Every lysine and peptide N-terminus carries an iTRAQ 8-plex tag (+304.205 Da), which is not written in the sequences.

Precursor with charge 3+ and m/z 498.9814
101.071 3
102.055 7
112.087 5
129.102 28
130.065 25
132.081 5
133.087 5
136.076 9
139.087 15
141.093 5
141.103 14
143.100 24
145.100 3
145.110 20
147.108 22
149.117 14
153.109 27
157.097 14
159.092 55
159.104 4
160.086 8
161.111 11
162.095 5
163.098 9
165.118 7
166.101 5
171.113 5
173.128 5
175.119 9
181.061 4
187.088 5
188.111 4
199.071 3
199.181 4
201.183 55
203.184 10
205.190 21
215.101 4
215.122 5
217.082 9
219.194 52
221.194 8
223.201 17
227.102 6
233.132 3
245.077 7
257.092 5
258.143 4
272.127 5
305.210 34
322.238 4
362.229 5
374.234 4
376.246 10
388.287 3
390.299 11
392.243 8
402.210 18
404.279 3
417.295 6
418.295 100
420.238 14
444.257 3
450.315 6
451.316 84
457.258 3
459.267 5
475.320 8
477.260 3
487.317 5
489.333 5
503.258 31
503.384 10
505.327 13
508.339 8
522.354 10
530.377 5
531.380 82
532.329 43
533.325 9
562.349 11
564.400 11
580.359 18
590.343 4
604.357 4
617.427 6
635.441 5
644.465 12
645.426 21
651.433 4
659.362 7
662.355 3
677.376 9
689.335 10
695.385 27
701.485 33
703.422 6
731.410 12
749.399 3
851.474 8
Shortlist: {"LLIGVDEK": "very high"}
Elemental formula: C54[13C]14H119N15[15N]2O19; Theoretical neutral mass: 1493.9279 Da; Mass error: -3.7 ppm; Intensity explained: 33%; Backbone bonds with an ion: 7 of 7; Source protein: ATP-citrate synthase (A0A3Q1GYE6); Observed mass: 1493.922 Da; Residues the ladder does not order: none
Fragment ions: 418.295 b1, 451.316 y1, 531.380 b2, 305.210 tag ion, 701.485 b4, 695.385 y3, 580.359 y2, 644.465 b3, 562.349 y2-H2O, 390.299 a1, 503.384 a2, 677.376 y3-H2O, 851.474 y5, 102.055 Imm-E

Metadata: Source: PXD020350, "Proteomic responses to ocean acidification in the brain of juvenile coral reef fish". The sample was obtained from Acanthochromis polyacanthus. Sample details: material: whole brain; time: juvenile, 5 weeks old; extract: protein, tryptic peptides, SCX fractionated; mixed channels: control and elevated CO2 (short-term, long-term, inter-generational) for sensitive and tolerant parental phenotypes. The digesting enzyme was trypsin. Source instrument: Q Exactive HF.